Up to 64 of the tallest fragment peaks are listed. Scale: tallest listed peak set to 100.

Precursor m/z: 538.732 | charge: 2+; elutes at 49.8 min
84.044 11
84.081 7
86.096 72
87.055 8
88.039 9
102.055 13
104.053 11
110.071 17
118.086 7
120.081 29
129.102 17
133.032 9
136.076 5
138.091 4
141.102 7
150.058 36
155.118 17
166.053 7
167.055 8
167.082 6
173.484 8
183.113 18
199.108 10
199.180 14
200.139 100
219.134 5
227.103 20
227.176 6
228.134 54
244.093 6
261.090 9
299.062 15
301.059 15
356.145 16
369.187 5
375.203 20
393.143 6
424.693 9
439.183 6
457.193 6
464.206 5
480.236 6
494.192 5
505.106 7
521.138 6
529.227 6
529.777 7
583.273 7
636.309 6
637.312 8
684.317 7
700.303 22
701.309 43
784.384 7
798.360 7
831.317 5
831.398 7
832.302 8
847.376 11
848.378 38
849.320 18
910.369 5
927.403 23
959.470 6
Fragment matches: y1 +M (150.058); y3 +NE (393.143); y4 +T (494.192); y7 +PEE (849.320); b2 +NL (228.134); b5 +PEE (583.273); b6 +T (684.317); b7 +N (798.360); b8 +E (927.403); y2-18 (261.090); y7-18 (831.317); y7-17 (832.302); b8-17 (910.369); a1 (87.055); a2 (200.139); int PE-28 (199.108); int PE (227.103); int NE (244.093); int PEE (356.145); int PEET (457.193); Imm-E-18 (84.044); Imm-L/I (86.096); Imm-E (102.055); Imm-M (104.053)
Possible identities:
* NLPEETNEM: 99%
Molecular formula: C43H69N11O19S
Calculated monoisotopic mass: 1075.4492 Da
Intensity explained: 50%
Bonds covered: 5 of 8
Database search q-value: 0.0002
Protein: U2 small nuclear ribonucleoprotein B'' (SNRPB2, P08579)
Protein's organism: Homo sapiens
Precursor neutral mass: 1075.449 Da
Stretches of unproven order: N1-L2, P3-E5
Likely also present: NLFPM[+15.9949]SHNV [z=2] - y1 (118.086); y3 (369.187); b3 (375.203); y6 (700.303); y7 (847.376)

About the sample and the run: The sample material stems from Homo sapiens. These are peptides measured without any protease digest. The spectra come from Orbitrap Fusion, and fragmentation was by HCD.